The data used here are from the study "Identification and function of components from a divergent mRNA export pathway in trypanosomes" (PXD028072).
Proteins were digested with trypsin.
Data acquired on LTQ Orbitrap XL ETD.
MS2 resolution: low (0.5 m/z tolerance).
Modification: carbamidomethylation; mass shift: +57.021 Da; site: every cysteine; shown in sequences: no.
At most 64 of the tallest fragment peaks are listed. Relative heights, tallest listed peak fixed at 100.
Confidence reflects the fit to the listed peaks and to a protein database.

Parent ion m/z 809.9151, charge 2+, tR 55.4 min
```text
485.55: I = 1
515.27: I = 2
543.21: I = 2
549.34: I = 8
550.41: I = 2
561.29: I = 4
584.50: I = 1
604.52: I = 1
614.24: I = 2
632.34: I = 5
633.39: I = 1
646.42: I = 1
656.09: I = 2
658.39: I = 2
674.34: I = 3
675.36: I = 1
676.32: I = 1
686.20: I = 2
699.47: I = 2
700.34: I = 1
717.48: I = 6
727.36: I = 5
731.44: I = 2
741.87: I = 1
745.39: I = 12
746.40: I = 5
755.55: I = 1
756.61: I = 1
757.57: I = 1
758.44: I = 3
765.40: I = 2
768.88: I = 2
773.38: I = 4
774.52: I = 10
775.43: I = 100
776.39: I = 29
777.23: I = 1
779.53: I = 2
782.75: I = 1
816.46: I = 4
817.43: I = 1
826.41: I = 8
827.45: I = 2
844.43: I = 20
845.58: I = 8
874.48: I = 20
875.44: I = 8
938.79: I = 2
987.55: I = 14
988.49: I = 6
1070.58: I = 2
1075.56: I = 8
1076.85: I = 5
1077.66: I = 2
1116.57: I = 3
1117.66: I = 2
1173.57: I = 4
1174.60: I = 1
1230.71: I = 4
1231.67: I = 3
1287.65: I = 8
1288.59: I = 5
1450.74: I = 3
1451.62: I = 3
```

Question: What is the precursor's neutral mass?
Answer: 1617.816 Da, i.e. (m/z − 1.00728) × 2.

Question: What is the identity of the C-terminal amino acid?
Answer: Arginine, written R.

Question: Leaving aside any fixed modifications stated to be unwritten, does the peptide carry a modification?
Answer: Negative.

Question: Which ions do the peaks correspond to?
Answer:
y6: 775.43
y6 isotope: 776.39
b9: 844.43
y7: 874.48
y8: 987.55
b8: 745.39
y14 2+: 774.52
y4: 549.34
y7 isotope: 875.44
y12: 1287.65
b9-H2O: 826.41
b9 isotope: 845.58
y8 isotope: 988.49
b7: 632.34
b8-H2O: 727.36
y12 isotope: 1288.59
b8 isotope: 746.40
y11: 1230.71
y10: 1173.57
a9: 816.46
y13: 1450.74
y11 isotope: 1231.67
y13 isotope: 1451.62
y9: 1116.57
y6-NH3: 758.44
y14-H2O 2+: 765.40
b7-H2O: 614.24
y4 isotope: 550.41
y9 isotope: 1117.66
b9-H2O isotope: 827.45
b7 isotope: 633.39
y10 isotope: 1174.60

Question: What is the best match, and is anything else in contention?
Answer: APYGGGELVPEFVQR
Posterior probability: 99%

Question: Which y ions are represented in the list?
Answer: y4, y6, y7, y8, y9, y10, y11, y12, y13 and y14.

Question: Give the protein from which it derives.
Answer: Uncharacterized protein (TCDM_04821, V5BFT5), residues 187 to 201.

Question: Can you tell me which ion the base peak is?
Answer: The ion y6 accounts for m/z 775.43: the last 6 residues (PEFVQR), charge 1+.